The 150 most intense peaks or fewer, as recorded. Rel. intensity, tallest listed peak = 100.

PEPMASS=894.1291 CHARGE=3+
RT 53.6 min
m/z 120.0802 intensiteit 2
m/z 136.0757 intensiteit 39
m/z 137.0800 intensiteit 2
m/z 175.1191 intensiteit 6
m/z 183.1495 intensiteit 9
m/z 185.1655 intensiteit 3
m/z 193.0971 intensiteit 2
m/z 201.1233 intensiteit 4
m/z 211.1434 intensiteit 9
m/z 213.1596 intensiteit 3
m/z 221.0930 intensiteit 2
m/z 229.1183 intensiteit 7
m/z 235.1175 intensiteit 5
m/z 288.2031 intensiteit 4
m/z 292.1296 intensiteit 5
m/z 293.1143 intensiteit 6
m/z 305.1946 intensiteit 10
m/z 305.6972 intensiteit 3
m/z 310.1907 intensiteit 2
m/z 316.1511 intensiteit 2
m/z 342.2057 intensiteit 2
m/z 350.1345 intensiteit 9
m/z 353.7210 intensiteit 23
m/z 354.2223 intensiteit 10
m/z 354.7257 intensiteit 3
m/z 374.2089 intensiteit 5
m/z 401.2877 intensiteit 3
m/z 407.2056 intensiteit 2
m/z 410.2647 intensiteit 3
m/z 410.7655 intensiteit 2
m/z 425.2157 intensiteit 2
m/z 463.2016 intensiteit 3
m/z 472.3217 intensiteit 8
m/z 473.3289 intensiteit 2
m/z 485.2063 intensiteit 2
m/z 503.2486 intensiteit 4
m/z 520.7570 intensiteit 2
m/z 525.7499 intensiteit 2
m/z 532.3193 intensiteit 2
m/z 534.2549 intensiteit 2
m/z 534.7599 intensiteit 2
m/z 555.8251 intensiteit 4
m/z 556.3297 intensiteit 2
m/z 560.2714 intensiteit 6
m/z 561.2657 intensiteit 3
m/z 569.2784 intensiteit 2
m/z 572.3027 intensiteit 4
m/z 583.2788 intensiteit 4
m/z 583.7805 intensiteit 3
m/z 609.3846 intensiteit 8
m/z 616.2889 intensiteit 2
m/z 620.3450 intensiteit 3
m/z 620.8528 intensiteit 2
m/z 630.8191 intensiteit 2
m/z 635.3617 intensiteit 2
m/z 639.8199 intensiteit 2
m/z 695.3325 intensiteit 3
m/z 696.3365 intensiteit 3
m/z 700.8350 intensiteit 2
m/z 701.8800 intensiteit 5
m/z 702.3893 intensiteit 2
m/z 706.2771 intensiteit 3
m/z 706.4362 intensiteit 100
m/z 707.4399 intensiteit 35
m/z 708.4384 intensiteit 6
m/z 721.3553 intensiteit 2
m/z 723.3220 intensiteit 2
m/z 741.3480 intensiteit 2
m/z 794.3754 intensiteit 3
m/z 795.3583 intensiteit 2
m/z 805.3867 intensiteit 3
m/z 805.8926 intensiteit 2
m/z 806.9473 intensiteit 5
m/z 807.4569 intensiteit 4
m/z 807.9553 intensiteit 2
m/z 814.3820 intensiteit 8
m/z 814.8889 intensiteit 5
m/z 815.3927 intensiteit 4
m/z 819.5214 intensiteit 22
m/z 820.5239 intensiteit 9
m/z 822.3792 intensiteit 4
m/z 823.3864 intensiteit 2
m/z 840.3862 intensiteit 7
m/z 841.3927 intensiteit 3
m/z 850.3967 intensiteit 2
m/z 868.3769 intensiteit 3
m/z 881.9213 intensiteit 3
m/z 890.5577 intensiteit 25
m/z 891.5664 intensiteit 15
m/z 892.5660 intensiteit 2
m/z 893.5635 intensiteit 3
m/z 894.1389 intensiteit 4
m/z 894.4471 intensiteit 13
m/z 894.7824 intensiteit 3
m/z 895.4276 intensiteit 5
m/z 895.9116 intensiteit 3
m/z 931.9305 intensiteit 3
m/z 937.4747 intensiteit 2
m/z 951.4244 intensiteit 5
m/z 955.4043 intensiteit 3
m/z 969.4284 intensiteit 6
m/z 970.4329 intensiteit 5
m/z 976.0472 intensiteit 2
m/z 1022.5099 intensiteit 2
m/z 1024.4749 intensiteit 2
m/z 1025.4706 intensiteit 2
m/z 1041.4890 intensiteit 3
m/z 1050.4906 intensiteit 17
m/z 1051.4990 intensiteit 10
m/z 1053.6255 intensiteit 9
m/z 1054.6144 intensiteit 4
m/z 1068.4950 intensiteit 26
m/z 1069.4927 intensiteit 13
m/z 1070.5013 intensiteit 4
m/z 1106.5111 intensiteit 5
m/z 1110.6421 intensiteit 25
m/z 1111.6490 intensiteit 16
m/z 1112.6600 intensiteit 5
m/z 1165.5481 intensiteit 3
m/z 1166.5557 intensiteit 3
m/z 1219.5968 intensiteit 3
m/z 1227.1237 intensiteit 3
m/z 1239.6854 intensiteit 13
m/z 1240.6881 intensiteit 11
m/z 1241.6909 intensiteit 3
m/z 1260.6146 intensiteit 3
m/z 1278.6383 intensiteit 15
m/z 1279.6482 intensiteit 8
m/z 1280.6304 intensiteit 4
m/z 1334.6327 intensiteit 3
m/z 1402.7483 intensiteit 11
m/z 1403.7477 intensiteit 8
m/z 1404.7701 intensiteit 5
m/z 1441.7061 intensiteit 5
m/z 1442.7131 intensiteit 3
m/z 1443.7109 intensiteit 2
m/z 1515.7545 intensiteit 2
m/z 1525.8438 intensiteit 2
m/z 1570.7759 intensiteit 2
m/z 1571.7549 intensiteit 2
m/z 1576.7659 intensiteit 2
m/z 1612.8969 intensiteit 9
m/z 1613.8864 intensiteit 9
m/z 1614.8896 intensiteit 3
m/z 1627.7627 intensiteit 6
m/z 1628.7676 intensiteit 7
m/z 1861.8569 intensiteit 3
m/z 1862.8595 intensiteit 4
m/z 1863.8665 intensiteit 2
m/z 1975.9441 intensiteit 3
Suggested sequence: LDSGDGVSHTVPIYEGYALPHAILR 50%; alternatively LDSGDGVSHTVPIYEGYALPHAIIR 50%
Observed mass: 2679.365 Da
Annotation for the leading candidate: 706.44 = y6, 136.08 = imm Y, 707.44 = y6 isotope, 1068.50 = b11, 890.56 = y8, 1110.64 = y10, 353.72 = y6++, 819.52 = y7, 1050.49 = b11-H2O, 1111.65 = y10 isotope, 1278.64 = b13, 891.57 = y8 isotope, 1069.49 = b11 isotope, 1239.69 = y11, 1402.75 = y12, 1240.69 = y11 isotope, 305.19 = y5++, 354.22 = y6++ isotope, 1051.50 = b11-H2O isotope, 1613.89 = y14 isotope, 183.15 = internal PI-CO, 1612.90 = y14, 211.14 = internal PI, 350.13 = internal YEG, 820.52 = y7 isotope, 1053.63 = y9, 1279.65 = b13 isotope, 1403.75 = y12 isotope, 472.32 = y4, 814.38 = b16++, 609.38 = y5, 229.12 = b2, 840.39 = a9, 1628.77 = b16 isotope, 293.11 = internal YE, 969.43 = b10, 560.27 = internal PIYEG, 1627.76 = b16, 175.12 = y1, 708.44 = y6 2nd isotope, 814.89 = b16++ isotope, 1441.71 = b14, 701.88 = y12++, 235.12 = internal PH, 806.95 = y14++, 951.42 = b10-H2O, 970.43 = b10 isotope, 374.21 = internal PIY, 292.13 = internal GYA, 1112.66 = y10 2nd isotope, 503.25 = internal PIYE, 1070.50 = b11 2nd isotope, 555.83 = y10++, 583.28 = b12++, 201.12 = a2, 1862.86 = b18 isotope, 815.39 = b16++ 2nd isotope, 288.20 = y2, 620.35 = y11++, 583.78 = b12++ isotope, 1861.86 = b18, 1442.71 = b14 isotope, 410.26 = y7++, 401.29 = y3, 1241.69 = y11 2nd isotope, 305.70 = y5++ isotope, 895.91 = b17++, 868.38 = b9, 1614.89 = y14 2nd isotope, 1260.61 = b13-H2O, 354.73 = y6++ 2nd isotope, 841.39 = a9 isotope, 1166.56 = b12 isotope, 1165.55 = b12, 805.39 = b16-H2O++, 1863.87 = b18 2nd isotope, 410.77 = y7++ isotope, 1443.71 = b14 2nd isotope, 425.22 = internal VSHT, 721.36 = b14++, 639.82 = b13++, 525.75 = b11-H2O++, 556.33 = y10++ isotope, 892.57 = y8 2nd isotope, 316.15 = b3, 221.09 = internal GY, 193.10 = internal GY-CO, 137.08 = imm Y isotope, 473.33 = y4 isotope, 805.89 = b16-H2O++ isotope, 630.82 = b13-H2O++

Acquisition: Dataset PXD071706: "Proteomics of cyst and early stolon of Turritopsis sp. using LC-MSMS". Recorded for this sample: organism: Turritopsis sp; material: early stolon; treatment: mechanical injury. For digestion, trypsin was used. Precursors were fragmented using HCD; instrument: LTQ Orbitrap.